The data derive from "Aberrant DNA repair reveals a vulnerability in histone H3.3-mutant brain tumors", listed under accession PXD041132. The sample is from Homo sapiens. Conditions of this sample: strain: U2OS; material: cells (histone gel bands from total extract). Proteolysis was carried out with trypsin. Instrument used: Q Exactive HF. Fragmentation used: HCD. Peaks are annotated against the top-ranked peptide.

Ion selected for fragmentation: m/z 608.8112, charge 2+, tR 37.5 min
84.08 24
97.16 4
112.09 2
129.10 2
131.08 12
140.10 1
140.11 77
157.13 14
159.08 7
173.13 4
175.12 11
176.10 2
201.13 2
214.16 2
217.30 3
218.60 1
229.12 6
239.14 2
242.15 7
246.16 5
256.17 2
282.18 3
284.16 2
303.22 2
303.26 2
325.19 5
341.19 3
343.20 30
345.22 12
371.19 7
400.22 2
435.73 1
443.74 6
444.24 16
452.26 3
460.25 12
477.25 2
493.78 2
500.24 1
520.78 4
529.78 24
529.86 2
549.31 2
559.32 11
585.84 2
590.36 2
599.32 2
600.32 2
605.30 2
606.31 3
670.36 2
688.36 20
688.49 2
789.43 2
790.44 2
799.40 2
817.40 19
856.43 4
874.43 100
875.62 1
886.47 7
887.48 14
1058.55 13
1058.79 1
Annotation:
- 112.09: imm(R-NH3)
- 131.08: a2+
- 159.08: b2+
- 175.12: y1+
- 201.13: int(EV-CO)
- 214.16: int(K(prop)G-CO)
- 229.12: int(EV)
- 242.15: int(K(prop)G)
- 246.16: y2+
- 256.17: int(AK(prop))
- 325.19: b3-H2O+
- 343.20: b3+
- 345.22: y3+
- 371.19: int(K(prop)GE)
- 400.22: b4+
- 460.25: y4+
- 500.24: int(K(prop)GEE)
- 520.78: y9-H2O++
- 529.78: y9++
- 559.32: y5+
- 670.36: y6-H2O+
- 688.36: y6+
- 817.40: y7+
- 874.43: y8+
- 1058.55: y9+
Candidate peptides:
#1 SAK(prop)GEEVDVAR | fairly high
PTMs: propionylation on K3; Chemical formula: C50H85N15O20; Calculated mass: 1215.6095 Da; Mass error: -1.4 ppm; Matched intensity: 58%; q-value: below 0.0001; Protein: N(G),N(G)-dimethylarginine dimethylaminohydrolase 1 (DDAH1, O94760); Species: Homo sapiens; Measured neutral mass: 1215.608 Da